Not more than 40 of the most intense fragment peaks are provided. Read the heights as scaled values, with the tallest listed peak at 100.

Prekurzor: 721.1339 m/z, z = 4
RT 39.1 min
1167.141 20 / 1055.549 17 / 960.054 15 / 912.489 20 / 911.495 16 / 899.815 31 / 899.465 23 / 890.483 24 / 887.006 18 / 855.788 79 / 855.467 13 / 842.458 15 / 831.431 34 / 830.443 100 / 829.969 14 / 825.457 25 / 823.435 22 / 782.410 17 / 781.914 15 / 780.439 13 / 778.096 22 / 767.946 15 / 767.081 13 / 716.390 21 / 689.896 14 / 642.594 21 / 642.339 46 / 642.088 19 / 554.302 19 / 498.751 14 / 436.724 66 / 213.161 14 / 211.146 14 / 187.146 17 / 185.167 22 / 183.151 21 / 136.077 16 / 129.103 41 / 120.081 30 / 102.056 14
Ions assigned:
imm E	102.056
imm F	120.081
b9 2+	498.751
y12-H2O 2+	642.339
y14 2+	781.914
b14-NH3 2+	782.410
y15 2+	830.443
Proposed sequence: PFNRAEPSPLLPFNDDLALGRAMLAR
Chance of being right: 60%
Precursor neutral mass: 2880.506 Da

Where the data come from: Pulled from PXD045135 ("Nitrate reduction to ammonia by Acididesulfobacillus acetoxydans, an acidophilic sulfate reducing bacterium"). Sampled organism(s): Acididesulfobacillus acetoxydans. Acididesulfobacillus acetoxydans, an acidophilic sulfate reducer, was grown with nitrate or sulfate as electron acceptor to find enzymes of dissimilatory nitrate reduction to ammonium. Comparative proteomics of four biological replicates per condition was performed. Experimental condition: strain: DSM 29876; material: cells; medium: anoxic basal medium with glycerol and yeast extract; time: mid-exponential phase; treatment: sulfate as electron acceptor (20 mM sulfate). The digest was prepared with trypsin. Fragmentation was carried out by HCD, with Orbitrap Exploris 480 as the instrument.